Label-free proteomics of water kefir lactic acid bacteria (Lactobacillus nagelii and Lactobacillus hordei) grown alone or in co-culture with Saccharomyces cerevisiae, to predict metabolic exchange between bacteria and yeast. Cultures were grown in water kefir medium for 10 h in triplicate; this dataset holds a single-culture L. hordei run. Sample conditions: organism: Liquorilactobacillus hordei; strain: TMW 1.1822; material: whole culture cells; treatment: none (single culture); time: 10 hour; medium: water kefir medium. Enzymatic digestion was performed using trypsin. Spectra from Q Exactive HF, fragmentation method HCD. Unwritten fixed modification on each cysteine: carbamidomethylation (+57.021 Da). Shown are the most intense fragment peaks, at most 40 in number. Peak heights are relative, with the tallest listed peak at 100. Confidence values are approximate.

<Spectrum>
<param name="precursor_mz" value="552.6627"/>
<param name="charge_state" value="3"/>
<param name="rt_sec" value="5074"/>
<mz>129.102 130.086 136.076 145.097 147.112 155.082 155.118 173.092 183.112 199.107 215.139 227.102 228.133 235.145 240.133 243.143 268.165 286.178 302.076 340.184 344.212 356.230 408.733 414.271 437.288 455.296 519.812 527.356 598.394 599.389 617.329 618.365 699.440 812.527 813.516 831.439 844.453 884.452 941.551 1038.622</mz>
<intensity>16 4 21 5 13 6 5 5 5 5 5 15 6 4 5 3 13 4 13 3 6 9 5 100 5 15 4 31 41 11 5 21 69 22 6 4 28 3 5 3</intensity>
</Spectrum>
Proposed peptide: LNKVYPELTALPGIK
Match probability: 99%
Elemental formula: C78H130N18O21 | Theoretical neutral mass: 1654.9658 Da | Share of listed intensity explained: 86% | Cleavages seen: 11 of 14 | Source protein: Aminotransferase (BSQ49_04805, A0A3Q8C990) | Protein positions: 299-313 | Organism: Liquorilactobacillus hordei | Order not fixed by the main ion series: L1-N2, P12-I14
Annotation: 147.112 y1 | 414.271 y4 | 527.356 y5 | 598.394 y6 | 699.440 y7 | 812.527 y8 | 941.551 y9 | 1038.622 y10 | 519.812 y10 2+ | 228.133 b2 | 356.230 b3 | 455.296 b4 | 618.365 b5 | 844.453 b7 | 129.102 y1-H2O | 130.086 y1-NH3 | 437.288 b4-H2O | 145.097 int(TA-CO) | 155.082 int(PG) | 173.092 int(TA) | 199.107 int(PE-CO) | 215.139 int(LT) | 227.102 int(PE) | 268.165 int(LPG) | 286.178 int(LTA) | 340.184 int(PEL) | 136.076 imm. Y